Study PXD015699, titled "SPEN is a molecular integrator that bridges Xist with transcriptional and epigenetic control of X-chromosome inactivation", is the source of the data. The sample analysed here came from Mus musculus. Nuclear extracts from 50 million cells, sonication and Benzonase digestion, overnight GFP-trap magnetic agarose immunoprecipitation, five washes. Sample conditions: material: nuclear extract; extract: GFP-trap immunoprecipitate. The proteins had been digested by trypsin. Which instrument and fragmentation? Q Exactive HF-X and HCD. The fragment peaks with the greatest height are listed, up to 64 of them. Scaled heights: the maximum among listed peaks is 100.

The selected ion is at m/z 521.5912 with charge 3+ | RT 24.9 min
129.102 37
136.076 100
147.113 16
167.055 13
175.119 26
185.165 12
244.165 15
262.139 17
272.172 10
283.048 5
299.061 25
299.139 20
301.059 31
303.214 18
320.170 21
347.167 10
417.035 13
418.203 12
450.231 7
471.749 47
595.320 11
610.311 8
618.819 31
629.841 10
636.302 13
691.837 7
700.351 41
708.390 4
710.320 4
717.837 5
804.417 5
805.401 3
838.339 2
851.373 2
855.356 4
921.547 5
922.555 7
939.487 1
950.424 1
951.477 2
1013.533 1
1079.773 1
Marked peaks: y1-H2O 129.102 | imm. Y 136.076 | y1 147.113 | a2 299.139 | y4 595.320 | y9-NH3^2 610.311 | y9^2 618.819 | y10-NH3^2 691.837 | y10^2 700.351 | y5 708.390 | b6-NH3 838.339 | b6 855.356 | b7-H2O 950.424 | y7 951.477
Hits: {"YYERNELYREK": "99%"}
Modifications: none
Elemental formula: C70H103N19O22
Share of listed intensity explained: 46%
Source protein: RNA-binding protein 27 (Rbm27, Q5SFM8)
Position in protein: 149-159
Order taken from the database: E3-R4, N5-E6, Y8-E10